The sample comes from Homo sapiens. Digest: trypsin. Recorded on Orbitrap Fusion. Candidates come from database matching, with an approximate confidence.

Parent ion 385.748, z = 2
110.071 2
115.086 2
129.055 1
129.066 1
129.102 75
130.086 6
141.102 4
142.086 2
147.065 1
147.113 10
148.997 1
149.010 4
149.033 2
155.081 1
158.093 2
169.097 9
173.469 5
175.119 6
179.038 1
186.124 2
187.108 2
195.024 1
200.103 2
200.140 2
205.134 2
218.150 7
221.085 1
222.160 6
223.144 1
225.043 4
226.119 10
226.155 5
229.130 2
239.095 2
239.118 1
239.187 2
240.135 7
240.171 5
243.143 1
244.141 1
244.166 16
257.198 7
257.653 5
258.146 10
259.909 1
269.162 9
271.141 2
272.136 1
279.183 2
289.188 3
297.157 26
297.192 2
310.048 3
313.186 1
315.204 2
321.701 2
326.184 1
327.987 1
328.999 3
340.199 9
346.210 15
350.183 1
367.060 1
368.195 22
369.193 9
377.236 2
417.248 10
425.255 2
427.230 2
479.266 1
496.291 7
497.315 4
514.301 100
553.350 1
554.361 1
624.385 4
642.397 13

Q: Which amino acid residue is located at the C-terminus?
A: Residue: lysine (K).

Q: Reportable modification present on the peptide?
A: No reportable modification.

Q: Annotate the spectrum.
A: {"y6": 514.301, "y1-H2O": 129.102, "internal PAGA": 297.157, "internal PAGAA": 368.195, "y4": 346.210, "y7": 642.397, "y1": 147.113, "y5": 417.248, "internal PAG": 226.119, "b2": 257.198, "y2": 218.150, "y1-NH3": 130.086, "b2-NH3": 240.171, "y6^2+": 257.653, "b7": 624.385, "y3": 289.188, "internal AGA": 200.103, "internal AGAA": 271.141, "y2-H2O": 200.140, "prec-NH3^2+": 377.236, "y7^2+": 321.701, "b2-H2O": 239.187, "internal KPA": 297.192, "y7-NH3^2+": 313.186, "b6": 553.350}

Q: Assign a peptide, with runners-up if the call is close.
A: KKPAGAAK, 0.99

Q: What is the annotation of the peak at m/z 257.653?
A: What appears at m/z 257.653 is y6^2+, namely the last 6 residues (PAGAAK), charge 2+.

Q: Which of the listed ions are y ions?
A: y1, y2, y3, y4, y5, y6 and y7.